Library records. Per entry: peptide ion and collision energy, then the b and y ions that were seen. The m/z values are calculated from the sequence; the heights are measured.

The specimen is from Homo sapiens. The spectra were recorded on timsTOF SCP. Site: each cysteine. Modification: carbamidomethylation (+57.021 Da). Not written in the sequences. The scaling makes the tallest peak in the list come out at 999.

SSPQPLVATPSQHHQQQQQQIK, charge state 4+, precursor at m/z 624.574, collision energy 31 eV
* 497.235 -> 999 [b5]
* 610.320 -> 233 [b6]
* 644.373 -> 795 [y5]
* 651.837 -> 846 [y10(2+)]
* 734.371 -> 984 [b14(2+)]
* 759.382 -> 795 [y12(2+)]
* 807.908 -> 860 [y13(2+)]
* 858.432 -> 518 [y14(2+)]
* 893.951 -> 591 [y15(2+)]
* 900.490 -> 474 [y7]
* 943.485 -> 532 [y16(2+)]
* 1048.553 -> 583 [y18(2+)]

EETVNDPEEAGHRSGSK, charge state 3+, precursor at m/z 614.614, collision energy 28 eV
* 360.140 -> 575 [b3]
* 534.299 -> 580 [y5]
* 577.781 -> 606 [y11(2+)]
* 635.295 -> 549 [y12(2+)]
* 692.316 -> 999 [y13(2+)]
* 741.850 -> 575 [y14(2+)]
* 792.374 -> 368 [y15(2+)]
* 856.895 -> 618 [y16(2+)]

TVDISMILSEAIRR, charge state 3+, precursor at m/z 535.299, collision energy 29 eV
* 316.150 -> 725 [b3]
* 515.341 -> 245 [y4]
* 544.816 -> 476 [y9(2+)]
* 588.332 -> 510 [y10(2+)]
* 644.874 -> 582 [y11(2+)]
* 702.387 -> 999 [y12(2+)]
* 715.390 -> 181 [b13(2+)]
* 844.500 -> 232 [y7]

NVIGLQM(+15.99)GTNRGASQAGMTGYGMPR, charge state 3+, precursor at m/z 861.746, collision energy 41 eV
* 214.119 -> 515 [b2]
* 327.203 -> 351 [b3]
* 384.224 -> 999 [b4]
* 460.234 -> 345 [y4]
* 497.308 -> 557 [b5]
* 520.736 -> 139 [y10(2+)]
* 623.297 -> 315 [y5]
* 625.367 -> 484 [b6]
* 664.841 -> 623 [b13(2+)]
* 680.318 -> 726 [y6]
* 708.357 -> 327 [b14(2+)]
* 772.386 -> 502 [b15(2+)]
* 772.402 -> 333 [b7]
* 781.366 -> 593 [y7]
* 901.935 -> 339 [b18(2+)]
* 906.417 -> 551 [y18(2+)]
* 912.407 -> 345 [y8]
* 969.428 -> 303 [y9]
* 979.935 -> 424 [y19(2+)]
* 1043.964 -> 575 [y20(2+)]
* 1044.514 -> 54 [b10]
* 1100.506 -> 339 [y21(2+)]
* 1129.017 -> 787 [y22(2+)]
* 1168.524 -> 157 [y11]
* 1185.559 -> 418 [y23(2+)]

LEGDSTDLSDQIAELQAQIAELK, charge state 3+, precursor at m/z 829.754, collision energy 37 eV
* 243.134 -> 545 [b2]
* 260.197 -> 655 [y2]
* 389.239 -> 460 [y3]
* 415.182 -> 584 [b4]
* 450.761 -> 791 [y8(2+)]
* 460.277 -> 454 [y4]
* 502.214 -> 460 [b5]
* 507.303 -> 726 [y9(2+)]
* 571.824 -> 662 [y10(2+)]
* 573.361 -> 506 [y5]
* 603.262 -> 331 [b6]
* 663.885 -> 422 [y12(2+)]
* 701.419 -> 447 [y6]
* 718.289 -> 688 [b7]
* 772.456 -> 389 [y7]
* 828.944 -> 999 [y15(2+)]
* 831.373 -> 629 [b8]
* 900.515 -> 726 [y8]
* 918.405 -> 447 [b9]
* 1013.599 -> 402 [y9]
* 1033.432 -> 266 [b10]
* 1142.642 -> 344 [y10]
* 1161.491 -> 467 [b11]
* 1213.679 -> 519 [y11]
* 1326.763 -> 292 [y12]
* 1345.612 -> 396 [b13]
* 1474.654 -> 525 [b14]

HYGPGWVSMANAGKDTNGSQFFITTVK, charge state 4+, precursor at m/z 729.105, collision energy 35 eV
* 301.130 -> 382 [b2]
* 347.229 -> 349 [y3]
* 349.656 -> 783 [b6(2+)]
* 399.190 -> 349 [b7(2+)]
* 428.252 -> 170 [y7(2+)]
* 442.706 -> 104 [b8(2+)]
* 448.277 -> 682 [y4]
* 455.204 -> 91 [b4]
* 492.282 -> 333 [y8(2+)]
* 508.226 -> 297 [b9(2+)]
* 512.225 -> 999 [b5]
* 543.745 -> 395 [b10(2+)]
* 561.361 -> 401 [y5]
* 600.766 -> 310 [b11(2+)]
* 636.285 -> 274 [b12(2+)]
* 698.305 -> 268 [b6]
* 708.429 -> 356 [y6]
* 728.843 -> 568 [b14(2+)]
* 729.367 -> 300 [y13(2+)]
* 793.415 -> 215 [y14(2+)]
* 797.373 -> 323 [b7]
* 836.880 -> 330 [b16(2+)]
* 855.497 -> 300 [y7]
* 884.405 -> 300 [b8]
* 914.465 -> 545 [y17(2+)]
* 983.556 -> 238 [y8]
* 1015.445 -> 42 [b9]
* 1070.588 -> 144 [y9]
* 1086.483 -> 29 [b10]
* 1127.609 -> 232 [y10]
* 1200.526 -> 248 [b11]
* 1271.563 -> 297 [b12]

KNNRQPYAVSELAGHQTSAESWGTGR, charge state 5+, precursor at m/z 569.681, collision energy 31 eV
* 288.648 -> 282 [y5(2+)]
* 333.188 -> 214 [y3]
* 357.188 -> 233 [b3]
* 390.210 -> 999 [y4]
* 451.236 -> 494 [b7(2+)]
* 486.754 -> 50 [b8(2+)]
* 536.288 -> 204 [b9(2+)]
* 576.289 -> 330 [y5]
* 579.804 -> 162 [b10(2+)]
* 641.348 -> 220 [b5]
* 644.326 -> 311 [b11(2+)]
* 663.321 -> 256 [y6]
* 700.868 -> 233 [b12(2+)]
* 738.401 -> 128 [b6]
* 792.363 -> 170 [y7]
* 897.456 -> 350 [b16(2+)]
* 901.464 -> 162 [b7]
* 972.501 -> 180 [b8]
* 991.496 -> 261 [b18(2+)]
* 1027.014 -> 199 [b19(2+)]
* 1051.480 -> 175 [y10]
* 1287.644 -> 125 [b11]

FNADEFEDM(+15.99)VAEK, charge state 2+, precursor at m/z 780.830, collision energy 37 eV
* 262.119 -> 999 [b2]
* 276.155 -> 681 [y2]
* 333.156 -> 363 [b3]
* 347.193 -> 591 [y3]
* 446.261 -> 439 [y4]
* 448.183 -> 699 [b4]
* 577.225 -> 81 [b5]
* 593.296 -> 538 [y5]
* 708.323 -> 296 [y6]
* 724.294 -> 264 [b6]
* 837.366 -> 761 [y7]
* 853.336 -> 229 [b7]
* 968.363 -> 49 [b8]
* 984.434 -> 273 [y8]
* 1113.477 -> 367 [y9]
* 1115.399 -> 211 [b9]
* 1228.504 -> 224 [y10]
* 1299.541 -> 215 [y11]